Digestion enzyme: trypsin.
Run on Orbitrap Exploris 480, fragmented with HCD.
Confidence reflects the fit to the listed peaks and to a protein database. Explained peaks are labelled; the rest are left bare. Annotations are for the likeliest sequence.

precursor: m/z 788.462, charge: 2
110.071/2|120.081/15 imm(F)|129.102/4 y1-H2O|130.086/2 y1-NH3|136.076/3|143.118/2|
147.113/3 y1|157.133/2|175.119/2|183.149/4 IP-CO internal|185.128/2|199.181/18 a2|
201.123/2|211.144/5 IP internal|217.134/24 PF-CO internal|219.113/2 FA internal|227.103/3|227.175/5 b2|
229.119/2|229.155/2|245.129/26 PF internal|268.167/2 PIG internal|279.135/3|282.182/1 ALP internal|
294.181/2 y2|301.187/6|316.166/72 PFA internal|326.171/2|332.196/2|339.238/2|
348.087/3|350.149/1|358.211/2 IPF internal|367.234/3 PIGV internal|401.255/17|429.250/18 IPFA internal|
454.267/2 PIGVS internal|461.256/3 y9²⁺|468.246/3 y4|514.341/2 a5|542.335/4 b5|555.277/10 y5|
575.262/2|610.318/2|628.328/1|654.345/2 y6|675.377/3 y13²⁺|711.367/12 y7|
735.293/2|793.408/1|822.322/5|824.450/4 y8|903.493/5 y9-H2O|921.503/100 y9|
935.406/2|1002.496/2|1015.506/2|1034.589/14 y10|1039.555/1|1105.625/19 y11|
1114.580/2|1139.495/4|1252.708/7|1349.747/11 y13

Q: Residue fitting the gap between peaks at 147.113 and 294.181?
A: gap=147.068; residue=phenylalanine (F); residue mass=147.068

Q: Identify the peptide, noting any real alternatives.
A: IIPFALPIGVSSSFK
Estimated probability: 99%
Likely interfering peptide: LAFAETGPVEVIGFLSC[Carbamidomethyl]GGC[Carbamidomethyl]PGK (3+, m/z 789.39): b2 185.128, y3 301.187, b3 332.196, y6 575.262, y7 735.293, y8 822.322, y9 935.406, b10 1015.506, b11 1114.580, y11 1139.495